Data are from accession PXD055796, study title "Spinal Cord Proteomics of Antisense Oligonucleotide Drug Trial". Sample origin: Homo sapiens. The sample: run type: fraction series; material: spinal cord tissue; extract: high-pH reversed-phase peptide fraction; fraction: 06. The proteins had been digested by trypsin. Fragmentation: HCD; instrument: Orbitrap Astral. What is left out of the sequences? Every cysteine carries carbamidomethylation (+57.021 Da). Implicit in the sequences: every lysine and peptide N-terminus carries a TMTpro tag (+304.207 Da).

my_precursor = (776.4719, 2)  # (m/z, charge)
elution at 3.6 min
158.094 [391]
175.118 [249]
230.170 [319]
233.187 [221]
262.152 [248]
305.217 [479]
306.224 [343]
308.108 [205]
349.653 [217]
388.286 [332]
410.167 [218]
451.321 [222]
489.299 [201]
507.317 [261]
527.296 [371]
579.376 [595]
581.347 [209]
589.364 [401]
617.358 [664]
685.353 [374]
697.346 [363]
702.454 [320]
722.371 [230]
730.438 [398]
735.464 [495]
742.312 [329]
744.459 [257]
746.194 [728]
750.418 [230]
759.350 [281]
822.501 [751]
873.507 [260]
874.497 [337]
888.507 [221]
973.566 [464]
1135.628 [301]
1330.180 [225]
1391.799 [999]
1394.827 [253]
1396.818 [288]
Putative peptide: PSGAISGVQK
Conf.: confident, 99%
Modifications: only the fixed ones
Formula: C56[13C]14H120N14[15N]4O20
Theoretical neutral mass: 1550.9277 Da
Cleavages seen: 7 of 9
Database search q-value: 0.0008
Protein: Serine/threonine-protein kinase TBK1 (TBK1, Q9UHD2)
Taxon: Homo sapiens
Precursor neutral mass: 1550.929 Da
Order not shown by the fragments: P1-S2, G3-A4
Fragment annotation: whole tag 305.217; y1 451.321; b2 489.299; y2 579.376; a4 589.364; b4 617.358; b5 730.438; y4 735.464; y5 822.501; b7 874.497; b8 973.566